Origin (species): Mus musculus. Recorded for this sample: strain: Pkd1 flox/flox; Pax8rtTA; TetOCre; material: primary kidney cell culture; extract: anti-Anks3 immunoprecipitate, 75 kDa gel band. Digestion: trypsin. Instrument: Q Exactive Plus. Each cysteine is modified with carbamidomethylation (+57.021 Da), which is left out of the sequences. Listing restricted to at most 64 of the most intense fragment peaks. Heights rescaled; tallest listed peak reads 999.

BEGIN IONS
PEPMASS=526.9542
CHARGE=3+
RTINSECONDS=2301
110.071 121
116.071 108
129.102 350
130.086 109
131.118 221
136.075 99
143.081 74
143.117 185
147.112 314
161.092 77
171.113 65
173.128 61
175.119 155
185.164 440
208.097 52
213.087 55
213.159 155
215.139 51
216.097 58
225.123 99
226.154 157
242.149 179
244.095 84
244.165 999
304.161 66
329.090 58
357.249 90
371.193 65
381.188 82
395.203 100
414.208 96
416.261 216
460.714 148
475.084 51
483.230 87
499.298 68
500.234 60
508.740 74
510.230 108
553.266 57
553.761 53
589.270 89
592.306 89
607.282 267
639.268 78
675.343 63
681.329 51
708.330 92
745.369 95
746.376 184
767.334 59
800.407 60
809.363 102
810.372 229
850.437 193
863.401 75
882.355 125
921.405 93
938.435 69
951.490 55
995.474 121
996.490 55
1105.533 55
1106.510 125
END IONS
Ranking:
  VLQSSLTPEHKDPK (confidence 90%)
Modified residues: none; Formula: C69H115N19O23; Mass error: -0.3 ppm; Matched intensity: 41%; Cleavages seen: 5 of 13; Protein match: DNA-binding protein Rfx5 (Rfx5, Q9JL61); Protein positions: 641-654; Taxon: Mus musculus; Stretches of unproven order: V1-L2, Q3-L6, P8-D12
Matched peaks: 147.112 is y1, 244.165 is y2, 850.437 is y7, 951.490 is y8, 213.159 is b2, 129.102 is y1-H2O, 130.086 is y1-NH3, 226.154 is y2-H2O, 304.161 is y5-NH3(2+), 675.343 is y12-NH3(2+), 185.164 is a2, 381.188 is int HKD, 607.282 is int PEHKD, 110.071 is imm H
Further peaks fit a co-eluting peptide: GLDQEDYGR [z=2] - 171.113 is b2, 175.119 is y1, 395.203 is y3, 510.230 is y4, 639.268 is y5, 767.334 is y6, 882.355 is y7